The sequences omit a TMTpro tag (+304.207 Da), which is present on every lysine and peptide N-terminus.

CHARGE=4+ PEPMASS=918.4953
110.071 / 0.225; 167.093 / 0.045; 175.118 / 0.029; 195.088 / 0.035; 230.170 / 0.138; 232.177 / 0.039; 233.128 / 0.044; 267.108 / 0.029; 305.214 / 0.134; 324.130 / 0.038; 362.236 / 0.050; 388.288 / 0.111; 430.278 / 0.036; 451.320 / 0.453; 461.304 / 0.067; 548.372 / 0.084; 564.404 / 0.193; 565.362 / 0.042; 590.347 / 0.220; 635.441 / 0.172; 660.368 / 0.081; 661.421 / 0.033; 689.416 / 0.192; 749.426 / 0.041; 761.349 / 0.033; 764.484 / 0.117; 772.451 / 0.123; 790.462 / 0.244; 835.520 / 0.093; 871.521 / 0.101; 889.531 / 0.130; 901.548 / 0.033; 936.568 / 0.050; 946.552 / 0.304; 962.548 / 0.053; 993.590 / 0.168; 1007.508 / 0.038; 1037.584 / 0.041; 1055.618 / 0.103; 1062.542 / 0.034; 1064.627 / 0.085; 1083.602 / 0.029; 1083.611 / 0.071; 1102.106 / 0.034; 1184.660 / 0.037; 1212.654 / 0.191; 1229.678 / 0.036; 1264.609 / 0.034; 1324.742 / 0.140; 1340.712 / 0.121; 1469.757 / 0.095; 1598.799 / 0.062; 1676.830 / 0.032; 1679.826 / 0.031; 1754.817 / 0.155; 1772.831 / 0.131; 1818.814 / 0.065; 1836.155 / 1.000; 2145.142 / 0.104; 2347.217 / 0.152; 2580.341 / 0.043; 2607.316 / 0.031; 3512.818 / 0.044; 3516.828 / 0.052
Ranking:
#1 GVEVTVGHEQEEGGKW[Oxidation]PYAGTAEAIK, probability 90%
Modifications: oxidation on W16
Elemental formula: C145[13C]21H259N35[15N]6O51
Explained intensity: 64%
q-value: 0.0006
Measured neutral mass: 3669.952 Da
Order taken from the database: G13-K15, P17-Y18
Assignments:
| m/z | ion |
|---|---|
| 110.071 | immonium H |
| 167.093 | int(GH-CO) |
| 195.088 | int(GH) |
| 267.108 | int(HE) |
| 305.214 | tag ion |
| 324.130 | int(GHE) |
| 362.236 | b1 |
| 451.320 | y1 |
| 461.304 | b2 |
| 564.404 | y2 |
| 590.347 | b3 |
| 635.441 | y3 |
| 661.421 | a4 |
| 689.416 | b4 |
| 749.426 | int(GGKW[Oxidation]) |
| 764.484 | y4 |
| 772.451 | b5-H2O |
| 790.462 | b5 |
| 835.520 | y5 |
| 871.521 | b6-H2O |
| 889.531 | b6 |
| 936.568 | y6 |
| 946.552 | b7 |
| 993.590 | y7 |
| 1055.618 | a8 |
| 1064.627 | y8 |
| 1083.611 | b8 |
| 1184.660 | a9 |
| 1212.654 | b9 |
| 1324.742 | y10 |
| 1340.712 | b10 |
| 1469.757 | b11 |
| 1598.799 | b12 |
| 2145.142 | b15 |
| 2347.217 | b16 |
| 2607.316 | b18 |

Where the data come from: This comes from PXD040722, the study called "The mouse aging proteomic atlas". Origin (species): Mus musculus. Recorded for this sample: strain: C57BL/6J; genotype: wild type; mixed in run: ages 6, 15, 24 and 30 months. Proteins were cut into peptides with trypsin. MS used: Orbitrap Fusion Lumos.